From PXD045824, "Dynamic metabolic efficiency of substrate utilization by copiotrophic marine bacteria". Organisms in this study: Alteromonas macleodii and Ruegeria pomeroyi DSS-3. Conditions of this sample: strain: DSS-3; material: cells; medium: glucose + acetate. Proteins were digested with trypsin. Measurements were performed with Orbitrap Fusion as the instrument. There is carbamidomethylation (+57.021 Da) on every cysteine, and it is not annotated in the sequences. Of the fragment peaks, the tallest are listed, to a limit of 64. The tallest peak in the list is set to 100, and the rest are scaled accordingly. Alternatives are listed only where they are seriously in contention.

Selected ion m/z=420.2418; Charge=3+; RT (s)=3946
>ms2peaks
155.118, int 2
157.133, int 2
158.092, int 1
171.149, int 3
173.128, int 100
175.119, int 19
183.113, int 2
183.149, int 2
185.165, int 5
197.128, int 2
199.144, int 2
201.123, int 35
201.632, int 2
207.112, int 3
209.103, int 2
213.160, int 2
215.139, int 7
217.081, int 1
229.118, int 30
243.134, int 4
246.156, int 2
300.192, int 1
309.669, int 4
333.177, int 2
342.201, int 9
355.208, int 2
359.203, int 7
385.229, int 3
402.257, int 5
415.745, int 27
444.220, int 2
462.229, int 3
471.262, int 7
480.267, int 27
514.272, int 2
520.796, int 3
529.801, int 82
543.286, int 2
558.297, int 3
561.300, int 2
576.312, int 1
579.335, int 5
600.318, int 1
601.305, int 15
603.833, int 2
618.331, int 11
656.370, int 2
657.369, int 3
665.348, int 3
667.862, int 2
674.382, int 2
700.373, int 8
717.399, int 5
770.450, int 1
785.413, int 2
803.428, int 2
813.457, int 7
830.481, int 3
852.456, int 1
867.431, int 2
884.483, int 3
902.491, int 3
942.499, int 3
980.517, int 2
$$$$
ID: TVVELVSEARR
Reliability: 99%
Modified residues: none | Elemental formula: C53H95N17O18 | Theoretical neutral mass: 1257.7041 Da | Precursor error: -0.4 ppm | Matched intensity: 88% | Bond coverage: 8 of 10 | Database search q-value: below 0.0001 | Protein: Protein HflC (hflC, Q5LTT2) | Location: 213-223
Assignments: a2 173.128 | y9++ 529.801 | b2 201.123 | int VE 229.118 | y7++ 415.745 | y8++ 480.267 | y1 175.119 | y5-NH3 601.305 | y5 618.331 | int VEL 342.201 | y6-NH3 700.373 | int EL-CO 215.139 | y6++ 359.203 | y8-H2O++ 471.262 | y7-NH3 813.457 | y6 717.399 | int LV-CO 185.165 | y10++ 579.335 | y3 402.257 | int EL 243.134 | y5++ 309.669 | y7 830.481 | int VV-CO 171.149 | y9-H2O++ 520.796 | y8-NH3 942.499 | y3-NH3 385.229 | y4-NH3 514.272 | y3++ 201.632 | b2-H2O 183.113 | int LV 213.160 | int SEAR 444.220 | int VV 199.144 | y1-NH3 158.092 | y5-H2O 600.318 | b3 300.192 | int SE 217.081